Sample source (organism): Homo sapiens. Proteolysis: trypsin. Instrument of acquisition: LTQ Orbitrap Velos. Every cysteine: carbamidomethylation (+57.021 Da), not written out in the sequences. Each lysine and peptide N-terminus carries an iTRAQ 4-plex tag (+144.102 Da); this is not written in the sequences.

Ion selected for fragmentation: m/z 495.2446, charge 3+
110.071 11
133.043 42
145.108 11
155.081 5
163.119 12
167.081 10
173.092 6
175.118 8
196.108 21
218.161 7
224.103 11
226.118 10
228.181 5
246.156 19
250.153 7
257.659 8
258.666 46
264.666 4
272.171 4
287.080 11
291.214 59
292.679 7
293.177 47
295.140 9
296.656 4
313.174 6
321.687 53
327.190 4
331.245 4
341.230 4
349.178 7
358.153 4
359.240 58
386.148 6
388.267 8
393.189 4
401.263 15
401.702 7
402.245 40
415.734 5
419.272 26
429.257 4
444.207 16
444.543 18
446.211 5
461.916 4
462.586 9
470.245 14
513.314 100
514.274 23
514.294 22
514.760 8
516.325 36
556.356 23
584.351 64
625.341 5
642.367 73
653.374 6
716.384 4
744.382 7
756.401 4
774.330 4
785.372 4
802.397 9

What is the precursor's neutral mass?
1482.712 Da, obtained as 3 × (m/z − 1.00728).

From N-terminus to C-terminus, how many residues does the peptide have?
A total of 11 residues.

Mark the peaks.
y1 291.214; y2 419.272; y3 516.325; y3^2 258.666; b1 246.156; b2 359.240; b4 513.314; b5 584.351; b6 744.382; y2-H2O 401.263; y2-NH3 402.245; y3-NH3^2 250.153; y4-H3PO4^2 293.177; y5-H3PO4 642.367; y5-H3PO4^2 321.687; y6-H3PO4 802.397; y6-H3PO4^2 401.702; b2-H2O 341.230; a1 218.161; a2 331.245; a5 556.356; a6 716.384; p-H3PO4^3 462.586; int PG 155.081; int PQ 226.118; int PGAC 386.148; C(cam) immonium 133.043; whole tag 145.108

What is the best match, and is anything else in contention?
1) TLPGACGS(ph)PQK, confident, 99%

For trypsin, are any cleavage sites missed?
No, none.

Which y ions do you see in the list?
y1, y2 and y3.